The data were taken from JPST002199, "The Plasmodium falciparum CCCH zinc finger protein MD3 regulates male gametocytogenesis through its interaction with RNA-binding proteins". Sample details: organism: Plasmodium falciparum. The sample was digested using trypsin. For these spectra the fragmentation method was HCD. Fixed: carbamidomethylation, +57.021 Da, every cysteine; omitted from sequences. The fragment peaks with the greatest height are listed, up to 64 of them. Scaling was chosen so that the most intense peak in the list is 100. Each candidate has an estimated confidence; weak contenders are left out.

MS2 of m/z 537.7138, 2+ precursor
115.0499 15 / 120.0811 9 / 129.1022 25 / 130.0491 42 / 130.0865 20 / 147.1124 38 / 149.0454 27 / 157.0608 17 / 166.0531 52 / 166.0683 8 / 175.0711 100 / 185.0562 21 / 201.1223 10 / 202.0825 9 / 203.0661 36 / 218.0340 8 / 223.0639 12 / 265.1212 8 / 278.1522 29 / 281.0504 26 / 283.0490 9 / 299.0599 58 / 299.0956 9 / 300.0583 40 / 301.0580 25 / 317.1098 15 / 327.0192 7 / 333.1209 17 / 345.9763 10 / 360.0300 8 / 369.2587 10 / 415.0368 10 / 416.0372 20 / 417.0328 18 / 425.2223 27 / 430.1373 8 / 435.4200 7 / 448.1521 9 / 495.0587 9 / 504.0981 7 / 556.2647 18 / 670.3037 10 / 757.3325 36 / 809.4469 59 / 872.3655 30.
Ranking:
#1 DSDSNMFMK | 99%
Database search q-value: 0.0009
Explained peaks:
115.0499 15 = unknown / 120.0811 9 = imm. F / 129.1022 25 = y1-H2O / 130.0491 42 = unknown / 130.0865 20 = y1-NH3 / 147.1124 38 = y1 / 149.0454 27 = unknown / 157.0608 17 = unknown / 166.0531 52 = unknown / 166.0683 8 = unknown / 175.0711 100 = a2 / 185.0562 21 = b2-H2O / 201.1223 10 = unknown / 202.0825 9 = unknown / 203.0661 36 = b2 / 218.0340 8 = unknown / 223.0639 12 = unknown / 265.1212 8 = unknown / 278.1522 29 = y2 / 281.0504 26 = unknown / 283.0490 9 = unknown / 299.0599 58 = unknown / 299.0956 9 = internal DSN-H2O / 300.0583 40 = unknown / 301.0580 25 = unknown / 317.1098 15 = internal DSN / 327.0192 7 = unknown / 333.1209 17 = internal SNM / 345.9763 10 = unknown / 360.0300 8 = unknown / 369.2587 10 = unknown / 415.0368 10 = unknown / 416.0372 20 = unknown / 417.0328 18 = unknown / 425.2223 27 = y3 / 430.1373 8 = unknown / 435.4200 7 = unknown / 448.1521 9 = internal DSNM / 495.0587 9 = unknown / 504.0981 7 = unknown / 556.2647 18 = y4 / 670.3037 10 = y5 / 757.3325 36 = y6 / 809.4469 59 = unknown / 872.3655 30 = y7.